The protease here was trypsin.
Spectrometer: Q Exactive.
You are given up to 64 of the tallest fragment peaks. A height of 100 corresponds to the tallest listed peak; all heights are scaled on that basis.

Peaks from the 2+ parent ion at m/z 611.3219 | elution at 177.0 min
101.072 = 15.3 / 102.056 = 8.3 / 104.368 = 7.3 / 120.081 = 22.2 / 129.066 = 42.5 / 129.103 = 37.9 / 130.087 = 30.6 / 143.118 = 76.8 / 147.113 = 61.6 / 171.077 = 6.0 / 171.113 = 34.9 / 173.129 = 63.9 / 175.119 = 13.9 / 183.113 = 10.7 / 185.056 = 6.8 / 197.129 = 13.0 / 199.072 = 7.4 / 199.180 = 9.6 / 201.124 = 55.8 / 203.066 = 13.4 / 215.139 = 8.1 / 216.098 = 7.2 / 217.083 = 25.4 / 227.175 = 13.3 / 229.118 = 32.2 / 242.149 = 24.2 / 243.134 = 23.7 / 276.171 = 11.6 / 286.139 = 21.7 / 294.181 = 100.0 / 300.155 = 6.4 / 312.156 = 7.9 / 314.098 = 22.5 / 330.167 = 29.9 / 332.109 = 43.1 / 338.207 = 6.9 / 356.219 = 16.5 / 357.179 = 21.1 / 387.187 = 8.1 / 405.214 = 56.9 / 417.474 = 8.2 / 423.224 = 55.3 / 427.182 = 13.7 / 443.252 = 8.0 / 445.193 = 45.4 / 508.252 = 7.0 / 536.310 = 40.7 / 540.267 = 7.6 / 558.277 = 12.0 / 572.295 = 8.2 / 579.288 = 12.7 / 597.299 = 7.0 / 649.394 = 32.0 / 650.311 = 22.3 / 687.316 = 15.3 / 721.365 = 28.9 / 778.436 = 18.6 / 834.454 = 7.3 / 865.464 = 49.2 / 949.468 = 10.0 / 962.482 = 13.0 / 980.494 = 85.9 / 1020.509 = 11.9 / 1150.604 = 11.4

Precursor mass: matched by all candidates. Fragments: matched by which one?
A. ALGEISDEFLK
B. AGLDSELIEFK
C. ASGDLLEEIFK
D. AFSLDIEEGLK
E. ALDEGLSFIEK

The answer is B. Looking at matched b and y ions, we get 5 for A, 12 for B, 6 for C, 2 for D and 4 for E.

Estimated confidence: high
Peak assignments: y1 +K = 147.113; y2 +F = 294.181; y3 +E = 423.224; y4 +I = 536.310; y5 +L = 649.394; y6 +E = 778.436; y7 +S = 865.464; y8 +D = 980.494; y10 +GL = 1150.604; b2 +AG = 129.066; b3 +L = 242.149; b4 +D = 357.179; y1-H2O = 129.103; y1-NH3 = 130.087; y2-H2O = 276.171; y3-H2O = 405.214; y8-H2O = 962.482; a2 = 101.072; int(GL-CO) = 143.118; int(GL) = 171.113; int(DS-H2O) = 185.056; int(SE-H2O) = 199.072; int(LI-CO) = 199.180; int(DS) = 203.066; int(EL-CO) = 215.139; int(SE) = 217.083; int(LI) = 227.175; int(LD) = 229.118; int(EL) = 243.134; int(GLD) = 286.139; int(SEL-H2O) = 312.156; int(DSE-H2O) = 314.098; int(SEL) = 330.167; int(DSE) = 332.109; int(ELI-H2O) = 338.207; int(ELI) = 356.219; int(SELI) = 443.252; int(LDSE) = 445.193; E immonium = 102.056; F immonium = 120.081
Apparently also in the isolation window: SLADLAAAGFER/2 at m/z 610.81, with y1 = 175.119; b2 = 201.124; b4 = 387.187; y4 = 508.252; y5 = 579.288; y7 = 721.365; y8 = 834.454; y10 = 1020.509